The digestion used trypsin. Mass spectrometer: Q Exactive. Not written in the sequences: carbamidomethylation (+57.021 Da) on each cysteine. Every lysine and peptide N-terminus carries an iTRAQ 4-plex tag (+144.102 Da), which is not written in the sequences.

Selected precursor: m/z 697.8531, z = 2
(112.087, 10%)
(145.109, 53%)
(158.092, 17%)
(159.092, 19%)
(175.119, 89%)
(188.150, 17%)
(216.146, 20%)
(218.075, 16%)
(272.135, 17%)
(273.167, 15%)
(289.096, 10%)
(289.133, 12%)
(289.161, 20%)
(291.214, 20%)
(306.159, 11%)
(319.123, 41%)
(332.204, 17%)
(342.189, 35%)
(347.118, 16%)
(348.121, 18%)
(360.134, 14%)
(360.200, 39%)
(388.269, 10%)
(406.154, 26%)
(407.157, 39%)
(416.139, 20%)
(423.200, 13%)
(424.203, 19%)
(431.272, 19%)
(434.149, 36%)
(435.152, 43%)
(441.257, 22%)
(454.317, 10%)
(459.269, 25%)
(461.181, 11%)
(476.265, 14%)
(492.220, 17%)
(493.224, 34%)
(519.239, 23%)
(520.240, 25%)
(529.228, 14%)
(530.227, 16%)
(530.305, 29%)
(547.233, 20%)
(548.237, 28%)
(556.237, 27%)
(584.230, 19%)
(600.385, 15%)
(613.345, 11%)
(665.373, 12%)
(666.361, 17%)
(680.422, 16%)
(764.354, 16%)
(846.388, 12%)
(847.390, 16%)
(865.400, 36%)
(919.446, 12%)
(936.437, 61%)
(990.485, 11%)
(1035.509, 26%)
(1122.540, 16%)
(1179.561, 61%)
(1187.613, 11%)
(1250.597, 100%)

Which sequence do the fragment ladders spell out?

At charge 2+, a precursor m/z of 697.8531 gives a neutral mass of 1393.692 Da.

From a start of water plus a proton (19.018), the y ions read from the C-terminal end:
y1 175.119: +156.101 = R
y2 306.159: +131.040 = M
y4 476.265: +170.106 = a gap consistent with A + V, or G + L/I
y6 764.354: +288.089 = a gap consistent with C(+57.02) + Q
y7 865.400: +101.046 = T
y8 936.437: +71.037 = A
y9 1035.509: +99.072 = V
y10 1122.540: +87.031 = S
y11 1179.561: +57.021 = G
Last y ion to MH+: 215.14 = A with the terminal +144.10

b series from the N-terminal end, starting value H+ (1.007):
b1 216.146: +215.139 = A with the terminal +144.10
b2 273.167: +57.021 = G
b3 360.200: +87.033 = S
b4 459.269: +99.069 = V
b5 530.305: +71.036 = A
b? 919.446: +389.141 = an open gap
b? 990.485: +71.039 = A
Step from the final b ion to the whole peptide (MH+ - H2O): 386.20 = an open gap

From b 990.485, y 306.159 and the neutral mass: 99.06 = V

Putting the steps together: AGSVAT<gap 288.089>AVMR. This is not a full sequence.

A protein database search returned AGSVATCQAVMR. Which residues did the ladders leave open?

288.089 Da is C(cam)Q, whose residues add up to 288.089.
Peptide mass: 1393.693 Da (calculated).

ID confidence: 0.99
Peak annotations: 112.09 [immonium R-NH3] | 145.11 [intact tag] | 158.09 [y(1)-NH3+] | 175.12 [y(1)+] | 188.15 [a(1)+] | 216.15 [b(1)+] | 273.17 [b(2)+] | 289.10 [internal CQ] | 289.13 [y(2)-NH3+] | 306.16 [y(2)+] | 332.20 [a(3)+] | 342.19 [b(3)-H2O+] | 360.13 [internal CQA] | 360.20 [b(3)+] | 424.20 [y(7)-H2O++] | 431.27 [a(4)+] | 441.26 [b(4)-H2O+] | 459.27 [b(4)+] | 461.18 [internal ATCQ] | 476.27 [y(4)+] | 530.31 [b(5)+] | 613.35 [b(6)-H2O+] | 764.35 [y(6)+] | 847.39 [y(7)-H2O+] | 865.40 [y(7)+] | 919.45 [b(8)+] | 936.44 [y(8)+] | 990.49 [b(9)+] | 1035.51 [y(9)+] | 1122.54 [y(10)+] | 1179.56 [y(11)+]